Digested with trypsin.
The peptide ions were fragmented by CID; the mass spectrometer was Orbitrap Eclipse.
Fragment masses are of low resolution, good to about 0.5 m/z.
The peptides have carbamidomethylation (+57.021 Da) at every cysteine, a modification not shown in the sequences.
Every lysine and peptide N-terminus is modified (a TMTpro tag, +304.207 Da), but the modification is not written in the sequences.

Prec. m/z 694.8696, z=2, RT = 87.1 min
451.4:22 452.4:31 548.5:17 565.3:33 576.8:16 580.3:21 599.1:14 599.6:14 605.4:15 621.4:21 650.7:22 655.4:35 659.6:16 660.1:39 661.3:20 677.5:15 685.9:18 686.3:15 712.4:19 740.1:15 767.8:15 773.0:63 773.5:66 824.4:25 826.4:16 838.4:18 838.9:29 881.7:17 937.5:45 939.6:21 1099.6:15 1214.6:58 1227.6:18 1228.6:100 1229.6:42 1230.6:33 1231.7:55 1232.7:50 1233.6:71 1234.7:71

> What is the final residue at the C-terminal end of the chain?
R (arginine).

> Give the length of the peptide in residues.
8 residues long.

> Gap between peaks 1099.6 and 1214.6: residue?
Peak-to-peak difference 115.0; matches aspartate (D), residue mass 115.0.

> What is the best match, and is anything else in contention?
{"FIFNLCDR": "high, 99%"}

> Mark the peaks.
824.4 -> y(6); 937.5 -> y(7); 452.4 -> b(1); 565.3 -> b(2); 712.4 -> b(3); 826.4 -> b(4); 939.6 -> b(5); 1099.6 -> b(6); 1214.6 -> b(7); 685.9 -> parent-H2O++

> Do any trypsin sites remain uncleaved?
Missed sites: 0.

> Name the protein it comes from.
ABC transporter ATP-binding protein (J4032_25930, A0ABY3WYI4), residues 225 to 232; number of other genes with the same peptide: 1.